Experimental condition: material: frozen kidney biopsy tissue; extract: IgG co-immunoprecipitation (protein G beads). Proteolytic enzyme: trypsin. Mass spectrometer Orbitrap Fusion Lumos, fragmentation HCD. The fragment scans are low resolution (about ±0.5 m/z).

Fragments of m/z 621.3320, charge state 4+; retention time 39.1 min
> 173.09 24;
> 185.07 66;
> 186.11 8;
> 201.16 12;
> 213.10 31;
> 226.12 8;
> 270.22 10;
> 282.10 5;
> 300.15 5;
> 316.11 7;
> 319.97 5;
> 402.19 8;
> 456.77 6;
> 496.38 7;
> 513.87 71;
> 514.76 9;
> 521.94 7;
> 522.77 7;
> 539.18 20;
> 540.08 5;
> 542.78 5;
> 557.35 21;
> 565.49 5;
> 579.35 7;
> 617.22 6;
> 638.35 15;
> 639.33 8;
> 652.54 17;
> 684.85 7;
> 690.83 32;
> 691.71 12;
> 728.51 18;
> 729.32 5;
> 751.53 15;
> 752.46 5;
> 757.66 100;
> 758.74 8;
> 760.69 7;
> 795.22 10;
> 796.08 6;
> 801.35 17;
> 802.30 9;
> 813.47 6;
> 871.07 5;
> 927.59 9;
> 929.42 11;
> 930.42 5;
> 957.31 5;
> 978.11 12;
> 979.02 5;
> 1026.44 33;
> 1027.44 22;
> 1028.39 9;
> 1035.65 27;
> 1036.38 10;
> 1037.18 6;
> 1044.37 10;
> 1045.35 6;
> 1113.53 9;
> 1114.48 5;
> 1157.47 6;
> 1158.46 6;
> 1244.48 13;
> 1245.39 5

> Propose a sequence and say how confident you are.
VLSLDTLDRDQLSPQYVHNLR
Certainty: near certain

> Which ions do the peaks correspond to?
757.66 [y19+++], 513.87 [y8++], 185.07 [a2], 1026.44 [y8], 690.83 [y17+++], 213.10 [b2], 1035.65 [y17++], 1027.44 [y8 M+1], 557.35 [y9++], 539.18 [y4], 801.35 [y6], 652.54 [y16+++], 638.35 [y5], 978.11 [y16++], 929.42 [y7], 270.22 [y4++ or y2-H2O], 795.22 [y20+++], 1113.53 [y9], 802.30 [y6 M+1], 927.59 [y15++], 402.19 [y3], 639.33 [y5 M+1], 813.47 [y13++], 1114.48 [y9 M+1], 930.42 [y7 M+1], 300.15 [b3], 871.07 [y14++], 282.10 [b3-H2O], 540.08 [y4 M+1]

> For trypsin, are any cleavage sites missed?
The missed-cleavage count is 1, with no cut after R9.

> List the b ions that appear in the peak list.
b2 and b3.

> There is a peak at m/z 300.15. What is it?
Peak m/z 300.15 -> b3: the first 3 residues (VLS), charge 1+.

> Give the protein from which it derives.
Exostosin-1 (EXT1, Q16394), residues 155 to 175.